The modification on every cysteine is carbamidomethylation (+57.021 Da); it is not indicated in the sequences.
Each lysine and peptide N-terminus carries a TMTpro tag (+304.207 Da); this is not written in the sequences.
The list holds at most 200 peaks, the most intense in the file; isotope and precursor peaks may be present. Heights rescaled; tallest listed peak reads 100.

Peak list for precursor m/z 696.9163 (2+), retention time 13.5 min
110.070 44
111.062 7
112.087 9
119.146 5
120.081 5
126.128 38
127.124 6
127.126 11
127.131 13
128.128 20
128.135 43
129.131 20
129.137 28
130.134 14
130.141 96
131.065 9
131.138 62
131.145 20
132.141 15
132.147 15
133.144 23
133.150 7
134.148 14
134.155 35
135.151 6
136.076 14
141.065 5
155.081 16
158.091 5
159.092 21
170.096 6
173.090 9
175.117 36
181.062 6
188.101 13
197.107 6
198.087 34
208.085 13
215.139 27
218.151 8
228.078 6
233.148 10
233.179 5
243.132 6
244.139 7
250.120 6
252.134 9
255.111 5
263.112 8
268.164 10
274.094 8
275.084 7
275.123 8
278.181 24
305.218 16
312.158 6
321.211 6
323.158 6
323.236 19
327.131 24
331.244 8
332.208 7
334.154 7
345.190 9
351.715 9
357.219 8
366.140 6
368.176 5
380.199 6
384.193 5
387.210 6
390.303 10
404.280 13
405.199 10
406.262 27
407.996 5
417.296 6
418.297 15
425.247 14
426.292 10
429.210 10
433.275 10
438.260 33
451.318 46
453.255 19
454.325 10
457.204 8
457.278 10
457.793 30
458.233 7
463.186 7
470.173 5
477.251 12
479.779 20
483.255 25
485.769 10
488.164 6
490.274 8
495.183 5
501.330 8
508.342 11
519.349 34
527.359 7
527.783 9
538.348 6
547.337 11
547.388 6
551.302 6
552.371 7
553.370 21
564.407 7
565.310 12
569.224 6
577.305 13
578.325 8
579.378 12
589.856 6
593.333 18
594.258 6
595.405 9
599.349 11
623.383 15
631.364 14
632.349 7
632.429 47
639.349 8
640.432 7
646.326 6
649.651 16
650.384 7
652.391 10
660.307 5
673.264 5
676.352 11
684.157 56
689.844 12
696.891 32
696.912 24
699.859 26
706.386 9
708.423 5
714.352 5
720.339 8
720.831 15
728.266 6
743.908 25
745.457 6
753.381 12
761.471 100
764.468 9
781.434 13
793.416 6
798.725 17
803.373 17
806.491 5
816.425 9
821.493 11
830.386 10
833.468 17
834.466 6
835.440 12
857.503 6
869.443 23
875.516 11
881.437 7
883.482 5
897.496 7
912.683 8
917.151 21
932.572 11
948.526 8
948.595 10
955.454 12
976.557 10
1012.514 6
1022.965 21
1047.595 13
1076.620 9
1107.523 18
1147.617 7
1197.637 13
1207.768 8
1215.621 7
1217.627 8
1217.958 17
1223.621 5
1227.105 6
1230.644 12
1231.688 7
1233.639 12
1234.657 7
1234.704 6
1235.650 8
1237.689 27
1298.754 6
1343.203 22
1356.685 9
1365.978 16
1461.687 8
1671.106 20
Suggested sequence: TLLENTAITI - 99%
Calculated monoisotopic mass: 1391.8196 Da
Explained intensity: 29%
Source protein: Transportin-1 (TNPO1, Q92973)
Position in protein: 774-783
Protein's organism: Homo sapiens
Termini: one end was not made by the enzyme
Order not shown by the fragments: T9-I10
Fragment matches: 126.128 [tag reporter], 127.124 [tag reporter], 127.126 [tag reporter], 127.131 [tag reporter], 128.128 [tag reporter], 128.135 [tag reporter], 129.131 [tag reporter], 129.137 [tag reporter], 130.134 [tag reporter], 130.141 [tag reporter], 131.138 [tag reporter], 131.145 [tag reporter], 132.141 [tag reporter], 132.147 [tag reporter], 133.144 [tag reporter], 133.150 [tag reporter], 134.148 [tag reporter], 134.155 [tag reporter], 135.151 [tag reporter], 215.139 [y2-H2O], 233.148 [y2], 406.262 [b1], 501.330 [b2-H2O], 519.349 [b2], 632.349 [y6], 632.429 [b3], 696.912 [precursor++], 761.471 [b4], 857.503 [b5-H2O], 875.516 [b5], 976.557 [b6], 1047.595 [b7]

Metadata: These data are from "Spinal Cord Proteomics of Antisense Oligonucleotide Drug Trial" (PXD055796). Sample species: Homo sapiens. Recorded for this sample: run type: fraction series; material: spinal cord tissue; extract: high-pH reversed-phase peptide fraction; fraction: 86. Cleaved with trypsin. The instrument in this experiment was Orbitrap Astral; ions were fragmented by HCD.